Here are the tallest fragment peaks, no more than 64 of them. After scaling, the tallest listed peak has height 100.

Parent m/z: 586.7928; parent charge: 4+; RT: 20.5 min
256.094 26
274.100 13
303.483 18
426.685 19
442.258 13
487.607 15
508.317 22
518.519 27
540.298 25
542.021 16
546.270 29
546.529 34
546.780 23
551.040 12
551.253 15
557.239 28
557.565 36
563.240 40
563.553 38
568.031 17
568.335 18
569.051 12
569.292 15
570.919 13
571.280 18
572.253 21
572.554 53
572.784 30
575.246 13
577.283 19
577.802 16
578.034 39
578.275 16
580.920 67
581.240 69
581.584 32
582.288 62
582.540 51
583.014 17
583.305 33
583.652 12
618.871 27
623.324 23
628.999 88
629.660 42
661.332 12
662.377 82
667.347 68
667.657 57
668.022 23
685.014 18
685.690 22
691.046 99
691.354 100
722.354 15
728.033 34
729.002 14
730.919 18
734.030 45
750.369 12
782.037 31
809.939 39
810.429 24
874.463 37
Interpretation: GSEADHEGTHSTKRGHAKSRPV
Match probability: 90%
Runners-up: none
Chemical formula: C95H154N36O34
Calculated monoisotopic mass: 2343.1428 Da
Cleavages seen: 10 of 21
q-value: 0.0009
Organism: Homo sapiens
Precursor neutral mass: 2343.142 Da
Residues the ladder does not order: G1-S2, G8-T9, K13-V22
Peak labels: y17+++ (628.999) | y12++ (662.377) | y18+++ (667.347) | parent-H2O++++ (582.288) | parent-NH3++++ (582.540) | y20+++ (734.030) | y15++ (809.939) | y16++ (874.463) | y16+++ (583.305) | y11++ (618.871) | b3-H2O (256.094) | y15+++ (540.298) | y13++ (730.919) | y10++ (568.335) | y13+++ (487.607) | b3 (274.100)

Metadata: Organism(s): Homo sapiens. Recorded for this sample: material: blood serum; clinical group: healthy; extract: endogenous peptides (below 10 kDa ultrafiltrate, C18 desalted). Keep in mind that nobody digested this sample with a protease before measuring it. The experiment used Q Exactive HF as its mass spectrometer.